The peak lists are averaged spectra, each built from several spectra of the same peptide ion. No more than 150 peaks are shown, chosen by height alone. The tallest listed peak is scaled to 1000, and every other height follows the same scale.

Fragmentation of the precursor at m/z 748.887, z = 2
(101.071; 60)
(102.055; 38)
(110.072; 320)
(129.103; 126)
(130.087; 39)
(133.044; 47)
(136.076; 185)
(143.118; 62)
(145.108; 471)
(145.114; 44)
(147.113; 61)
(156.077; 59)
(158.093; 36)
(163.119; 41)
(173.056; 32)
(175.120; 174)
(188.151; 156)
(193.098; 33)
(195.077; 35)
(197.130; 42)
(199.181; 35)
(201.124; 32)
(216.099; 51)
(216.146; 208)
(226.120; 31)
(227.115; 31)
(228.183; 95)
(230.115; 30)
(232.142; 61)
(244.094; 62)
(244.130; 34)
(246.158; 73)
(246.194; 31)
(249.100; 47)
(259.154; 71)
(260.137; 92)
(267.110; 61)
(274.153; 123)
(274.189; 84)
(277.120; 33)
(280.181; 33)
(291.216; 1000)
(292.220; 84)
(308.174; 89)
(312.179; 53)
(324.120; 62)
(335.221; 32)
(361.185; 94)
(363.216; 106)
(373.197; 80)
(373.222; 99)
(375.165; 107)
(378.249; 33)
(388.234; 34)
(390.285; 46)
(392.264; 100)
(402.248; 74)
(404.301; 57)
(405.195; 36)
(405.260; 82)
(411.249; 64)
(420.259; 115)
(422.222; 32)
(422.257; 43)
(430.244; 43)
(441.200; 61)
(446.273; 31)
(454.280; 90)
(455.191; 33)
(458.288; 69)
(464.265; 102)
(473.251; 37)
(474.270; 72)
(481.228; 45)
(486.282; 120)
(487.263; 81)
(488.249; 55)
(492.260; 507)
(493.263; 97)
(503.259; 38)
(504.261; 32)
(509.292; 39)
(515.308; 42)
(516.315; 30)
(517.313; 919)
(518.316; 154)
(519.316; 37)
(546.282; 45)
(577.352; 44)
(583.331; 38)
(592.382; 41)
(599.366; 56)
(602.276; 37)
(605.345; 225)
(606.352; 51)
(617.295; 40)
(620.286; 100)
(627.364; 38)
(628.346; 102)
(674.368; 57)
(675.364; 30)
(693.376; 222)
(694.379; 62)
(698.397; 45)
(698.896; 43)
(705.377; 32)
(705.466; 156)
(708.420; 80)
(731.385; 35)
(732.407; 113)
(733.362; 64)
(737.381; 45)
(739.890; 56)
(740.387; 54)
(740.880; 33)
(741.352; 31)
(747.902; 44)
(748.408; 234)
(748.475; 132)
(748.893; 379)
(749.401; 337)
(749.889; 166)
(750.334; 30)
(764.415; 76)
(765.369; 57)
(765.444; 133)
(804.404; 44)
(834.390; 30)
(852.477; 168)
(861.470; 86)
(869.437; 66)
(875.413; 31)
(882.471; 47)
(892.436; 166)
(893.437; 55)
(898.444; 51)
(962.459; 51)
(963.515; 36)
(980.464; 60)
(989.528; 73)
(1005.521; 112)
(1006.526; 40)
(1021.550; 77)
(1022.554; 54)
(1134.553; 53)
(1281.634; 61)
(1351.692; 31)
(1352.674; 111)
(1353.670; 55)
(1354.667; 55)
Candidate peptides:
- [iTRAQ4plex]-AFELC[Carbamidomethyl]SQPEK[iTRAQ4plex] [near certain]
Modifications: an iTRAQ 4-plex tag on the N-terminus, carbamidomethylation on C5 and an iTRAQ 4-plex tag on K10; Intensity explained: 48%; Residues the ladder does not order: S6-Q7
Identified fragments:
* 101.071 = immonium Q
* 102.055 = immonium E
* 133.044 = immonium C(cam)
* 145.108 = tag ion
* 188.151 = a1
* 216.099 = internal SQ
* 216.146 = b1
* 226.120 = internal QP
* 274.189 = y1-NH3
* 277.120 = internal FE
* 291.216 = y1
* 292.220 = y1 13C
* 335.221 = a2
* 363.216 = b2
* 402.248 = y2-H2O
* 420.259 = y2
* 464.265 = a3
* 492.260 = b3
* 493.263 = b3 13C
* 503.259 = y7++
* 517.313 = y3
* 518.316 = y3 13C
* 519.316 = y3 13C2
* 577.352 = a4
* 605.345 = b4
* 606.352 = b4 13C
* 627.364 = y4-H2O
* 628.346 = y4-NH3
* 732.407 = y5
* 737.381 = a5
* 739.890 = prec-H2O++
* 740.387 = prec-H2O++ 13C
* 740.880 = prec-H2O++ 13C2
* 748.893 = prec++
* 749.401 = prec++ 13C
* 765.369 = b5
* 834.390 = b6-H2O
* 875.413 = y6-NH3
* 892.436 = y6
* 893.437 = y6 13C
* 962.459 = b7-H2O
* 980.464 = b7
* 1005.521 = y7
* 1006.526 = y7 13C
* 1134.553 = y8
* 1281.634 = y9

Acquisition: The sample was sourced from Plasmodium falciparum. Fragmentation by HCD.